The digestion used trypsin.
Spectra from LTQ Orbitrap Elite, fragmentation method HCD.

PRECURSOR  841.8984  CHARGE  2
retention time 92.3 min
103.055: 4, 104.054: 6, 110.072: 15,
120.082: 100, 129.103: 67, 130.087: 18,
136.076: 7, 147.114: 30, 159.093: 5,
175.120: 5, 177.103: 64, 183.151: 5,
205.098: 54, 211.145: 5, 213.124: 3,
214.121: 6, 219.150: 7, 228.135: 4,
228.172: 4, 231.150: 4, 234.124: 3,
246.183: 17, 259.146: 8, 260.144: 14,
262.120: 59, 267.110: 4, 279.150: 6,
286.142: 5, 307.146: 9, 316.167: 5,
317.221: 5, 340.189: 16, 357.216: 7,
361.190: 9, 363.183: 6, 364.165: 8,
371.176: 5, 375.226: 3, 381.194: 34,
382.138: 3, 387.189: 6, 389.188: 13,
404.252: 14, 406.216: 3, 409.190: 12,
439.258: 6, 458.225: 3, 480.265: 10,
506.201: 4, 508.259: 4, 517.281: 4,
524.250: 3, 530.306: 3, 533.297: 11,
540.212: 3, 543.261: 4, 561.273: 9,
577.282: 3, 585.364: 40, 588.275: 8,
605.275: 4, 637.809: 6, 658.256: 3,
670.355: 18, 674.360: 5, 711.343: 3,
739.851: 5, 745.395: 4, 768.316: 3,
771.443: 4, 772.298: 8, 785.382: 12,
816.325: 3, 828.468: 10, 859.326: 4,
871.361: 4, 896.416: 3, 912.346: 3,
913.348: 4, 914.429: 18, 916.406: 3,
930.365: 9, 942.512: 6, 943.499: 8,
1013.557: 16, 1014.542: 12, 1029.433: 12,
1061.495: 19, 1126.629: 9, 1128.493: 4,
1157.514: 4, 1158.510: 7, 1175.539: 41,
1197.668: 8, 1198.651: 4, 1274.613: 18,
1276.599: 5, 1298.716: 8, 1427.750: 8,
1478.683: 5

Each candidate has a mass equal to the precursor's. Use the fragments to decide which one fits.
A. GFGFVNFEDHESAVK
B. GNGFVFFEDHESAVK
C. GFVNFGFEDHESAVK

The answer is A. For the b and y ions, the match counts are 19 for A, 9 for B and 12 for C.

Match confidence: secure
Annotated peaks: y1 (147.114) | y2 (246.183) | y3 (317.221) | y4 (404.252) | y5 (533.297) | y6 (670.355) | y7 (785.382) | y8 (914.429) | y9 (1061.495) | y10 (1175.539) | y10^2 (588.275) | y11 (1274.613) | y11^2 (637.809) | y12^2 (711.343) | y13^2 (739.851) | b2 (205.098) | b3 (262.120) | b4 (409.190) | b5 (508.259) | y1-18 (129.103) | y1-17 (130.087) | y2-18 (228.172) | y8-18 (896.416) | y10-17 (1158.510) | b6-17 (605.275) | a2 (177.103) | a3 (234.124) | a4 (381.194) | a5 (480.265) | internal VN (214.121) | internal HE (267.110) | internal FVN (361.190) | internal EDH (382.138) | internal ESAV (387.189) | imm(H) (110.072) | imm(F) (120.082)